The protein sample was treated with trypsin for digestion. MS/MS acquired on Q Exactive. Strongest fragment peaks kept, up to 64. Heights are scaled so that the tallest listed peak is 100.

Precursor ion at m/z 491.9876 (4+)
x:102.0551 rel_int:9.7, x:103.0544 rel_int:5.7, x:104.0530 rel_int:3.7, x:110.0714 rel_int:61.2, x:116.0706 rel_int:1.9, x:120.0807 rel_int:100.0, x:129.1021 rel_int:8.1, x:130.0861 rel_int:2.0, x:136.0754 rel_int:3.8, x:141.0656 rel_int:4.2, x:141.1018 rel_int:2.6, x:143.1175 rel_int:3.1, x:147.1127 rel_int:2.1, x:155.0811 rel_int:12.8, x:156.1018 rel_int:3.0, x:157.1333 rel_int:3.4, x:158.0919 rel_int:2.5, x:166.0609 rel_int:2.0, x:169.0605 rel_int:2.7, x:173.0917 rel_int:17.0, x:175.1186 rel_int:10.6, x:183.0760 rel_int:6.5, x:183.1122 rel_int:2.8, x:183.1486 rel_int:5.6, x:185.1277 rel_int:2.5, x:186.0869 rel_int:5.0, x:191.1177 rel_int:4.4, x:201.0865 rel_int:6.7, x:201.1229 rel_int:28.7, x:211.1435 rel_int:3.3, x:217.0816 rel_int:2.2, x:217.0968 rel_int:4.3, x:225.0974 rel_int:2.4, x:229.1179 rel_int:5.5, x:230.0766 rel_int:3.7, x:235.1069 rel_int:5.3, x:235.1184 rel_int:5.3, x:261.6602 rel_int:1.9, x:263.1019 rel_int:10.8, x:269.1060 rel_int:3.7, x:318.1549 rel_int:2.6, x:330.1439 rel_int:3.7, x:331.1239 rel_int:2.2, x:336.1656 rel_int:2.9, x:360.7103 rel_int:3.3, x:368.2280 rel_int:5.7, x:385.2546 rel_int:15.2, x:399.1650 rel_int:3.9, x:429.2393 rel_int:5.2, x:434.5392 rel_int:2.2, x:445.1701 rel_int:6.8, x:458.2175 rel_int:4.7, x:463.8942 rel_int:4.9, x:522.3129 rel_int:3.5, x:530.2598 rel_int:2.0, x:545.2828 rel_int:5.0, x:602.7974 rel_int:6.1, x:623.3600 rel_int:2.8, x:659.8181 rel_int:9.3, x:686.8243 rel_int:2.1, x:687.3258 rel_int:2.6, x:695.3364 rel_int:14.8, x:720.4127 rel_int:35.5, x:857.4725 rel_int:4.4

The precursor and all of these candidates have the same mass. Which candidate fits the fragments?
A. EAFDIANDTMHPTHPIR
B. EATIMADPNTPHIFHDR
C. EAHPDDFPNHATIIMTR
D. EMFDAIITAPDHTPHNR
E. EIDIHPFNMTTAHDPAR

Candidate A. Matched b and y ions stand at 15 for A, 2 for B, 2 for C, 1 for D and 1 for E.

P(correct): 99%
Annotation: 120.0807 -> imm F; 110.0714 -> imm H; 720.4127 -> y6; 201.1229 -> int(DI-CO); 173.0917 -> a2; 385.2546 -> y3; 695.3364 -> y12^2; 263.1019 -> int(FD); 175.1186 -> y1; 102.0551 -> a1; 659.8181 -> y11^2; 445.1701 -> b4-H2O; 201.0865 -> b2; 183.0760 -> b2-H2O; 602.7974 -> y10^2; 368.2280 -> y3-NH3; 183.1486 -> int(PI-CO); 229.1179 -> int(DI); 235.1069 -> int(FD-CO); 235.1184 -> int(HP); 429.2393 -> y7^2; 186.0869 -> int(AN); 545.2828 -> y9^2; 463.8942 -> y12^3; 857.4725 -> y7; 104.0530 -> imm M; 230.0766 -> int(ND); 269.1060 -> int(MH); 330.1439 -> b3-H2O; 522.3129 -> y4; 157.1333 -> int(IA-CO); 211.1435 -> int(PI); 360.7103 -> y6^2; 336.1656 -> int(HPT); 623.3600 -> y5; 318.1549 -> int(HPT-H2O); 687.3258 -> y12-NH3^2+i; 185.1277 -> int(IA); 158.0919 -> y1-NH3; 217.0816 -> int(DT); 331.1239 -> int(NDT); 686.8243 -> y12-NH3^2; 261.6602 -> y4^2